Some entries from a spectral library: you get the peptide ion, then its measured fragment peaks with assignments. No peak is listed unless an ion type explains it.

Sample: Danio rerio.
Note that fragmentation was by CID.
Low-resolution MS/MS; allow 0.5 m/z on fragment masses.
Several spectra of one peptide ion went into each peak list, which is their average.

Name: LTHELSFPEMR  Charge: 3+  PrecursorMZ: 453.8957
[267.00, 33%] = y4^2
[306.20, 16%] = y2
[340.20, 20%] = y5^2
[352.20, 4%] = b3
[414.80, 17%] = b7^2
[435.20, 17%] = y3
[436.20, 5%] = y3 13C
[448.20, 14%] = p-H2O^3
[481.20, 3%] = b4
[532.20, 100%] = y4
[533.20, 31%] = y4 13C
[594.40, 4%] = b5
[679.40, 5%] = y5
[681.40, 9%] = b6
[682.40, 4%] = b6 13C
[810.40, 12%] = b7-H2O
[811.40, 8%] = b7-H2O 13C
[828.40, 27%] = b7
[829.40, 15%] = b7 13C
ID confidence: almost certain, 99%

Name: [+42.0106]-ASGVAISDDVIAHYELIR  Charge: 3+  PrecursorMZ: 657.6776
[258.00, 7%] = b3
[288.20, 2%] = y2
[339.20, 7%] = b4-H2O
[357.20, 27%] = b4
[358.20, 7%] = b4 13C
[401.40, 2%] = y3
[428.20, 16%] = b5
[523.40, 3%] = b6-H2O
[530.20, 2%] = y4
[541.40, 14%] = b6
[542.40, 5%] = b6 13C
[557.40, 2%] = y9^2
[620.40, 22%] = y17^3
[628.40, 18%] = b7
[629.40, 5%] = b7 13C
[651.80, 31%] = p-H2O^3
[672.40, 43%] = y11^2
[693.40, 3%] = y5
[716.00, 67%] = y12^2
[772.60, 48%] = y13^2
[786.00, 4%] = b15^2
[808.00, 100%] = y14^2
[842.40, 3%] = b16^2
[886.00, 3%] = y16^2
[899.00, 2%] = b17^2
[957.60, 3%] = b10
[1278.60, 2%] = b13
ID confidence: almost certain, 99%

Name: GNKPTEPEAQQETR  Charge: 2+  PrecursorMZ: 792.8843
[533.40, 7%] = y4
[609.40, 7%] = b6-H2O
[610.40, 8%] = b6-NH3
[627.40, 16%] = b6
[643.40, 16%] = y11^2 or y5-H2O
[661.40, 6%] = y5
[698.40, 9%] = y12-H2O^2
[707.40, 15%] = b7-NH3 or y12^2
[732.40, 18%] = y6
[733.40, 10%] = y6 13C
[784.00, 13%] = p-H2O^2
[853.40, 6%] = b8
[924.40, 5%] = b9
[941.40, 4%] = y8-NH3
[958.40, 100%] = y8
[959.40, 42%] = y8 13C
[1052.60, 6%] = b10
[1069.60, 6%] = y9-H2O
[1180.60, 6%] = b11
[1188.60, 9%] = y10
[1189.60, 8%] = y10 13C
[1267.60, 5%] = y11-H2O
[1268.60, 5%] = y11-NH3
[1285.60, 64%] = y11
[1286.60, 39%] = y11 13C
[1309.60, 8%] = b12
[1310.60, 5%] = b12 13C
ID confidence: almost certain, 99%

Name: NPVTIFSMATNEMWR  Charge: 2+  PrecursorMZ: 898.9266
[361.20, 67%] = y2
[362.20, 24%] = y2 13C
[621.40, 100%] = y4
[622.40, 47%] = y4 13C
[672.40, 25%] = b6
[735.40, 61%] = y5
[736.40, 36%] = y5 13C
[742.40, 24%] = b7-NH3
[818.40, 16%] = y6-H2O
[836.60, 83%] = y6
[837.40, 26%] = y6 13C
[872.40, 41%] = b8-H2O
[890.00, 62%] = p-H2O^2
[907.60, 29%] = y7
[908.40, 19%] = y7 13C
[961.60, 42%] = b9
[962.60, 14%] = b9 13C
[1038.60, 36%] = y8
[1062.60, 29%] = b10
[1125.60, 61%] = y9
[1126.60, 26%] = y9 13C
[1176.60, 38%] = b11
[1177.60, 24%] = b11 13C
[1272.60, 43%] = y10
[1273.60, 37%] = y10 13C
[1305.60, 33%] = b12
[1436.80, 69%] = b13
[1437.80, 43%] = b13 13C
[1605.80, 30%] = b14-NH3
[1623.00, 27%] = b14
ID confidence: almost certain, 99%

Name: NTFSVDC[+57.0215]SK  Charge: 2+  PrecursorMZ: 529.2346
[216.00, 11%] = b2
[234.20, 2%] = y2
[335.20, 2%] = a3
[345.20, 4%] = b3-H2O
[363.20, 11%] = b3
[364.20, 3%] = b3 13C
[394.20, 6%] = y3
[432.20, 3%] = b4-H2O
[450.20, 4%] = b4
[509.20, 15%] = y4
[510.20, 6%] = y4 13C
[520.20, 100%] = p-H2O^2
[608.40, 11%] = y5
[664.40, 3%] = b6
[695.40, 34%] = y6
[696.40, 12%] = y6 13C
[842.40, 38%] = y7
[843.40, 17%] = y7 13C
ID confidence: almost certain, 99%

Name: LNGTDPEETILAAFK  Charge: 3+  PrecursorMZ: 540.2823
[364.60, 8%] = b7^2
[365.20, 18%] = y3
[382.20, 11%] = y7^2
[436.20, 33%] = y4
[437.20, 9%] = y4 13C
[470.20, 19%] = b9-H2O^2
[479.20, 12%] = b9^2
[484.20, 6%] = b5-NH3
[501.20, 16%] = b5
[502.20, 6%] = b5 13C
[526.80, 88%] = b10-H2O^2
[534.20, 100%] = p-H2O^3
[549.40, 84%] = y5
[550.40, 31%] = y5 13C
[592.20, 20%] = b11^2
[627.80, 17%] = b12^2
[662.40, 13%] = y6
[663.80, 8%] = b13^2
[696.20, 12%] = y13^2
[727.40, 10%] = b7
[763.40, 14%] = y7
[764.40, 7%] = y7 13C
[856.40, 8%] = b8
[892.40, 6%] = y8
[939.40, 17%] = b9-H2O
[940.40, 11%] = b9-H2O 13C
[957.40, 14%] = b9
[958.40, 9%] = b9 13C
[1070.60, 9%] = b10
[1071.60, 5%] = b10 13C
ID confidence: almost certain, 99%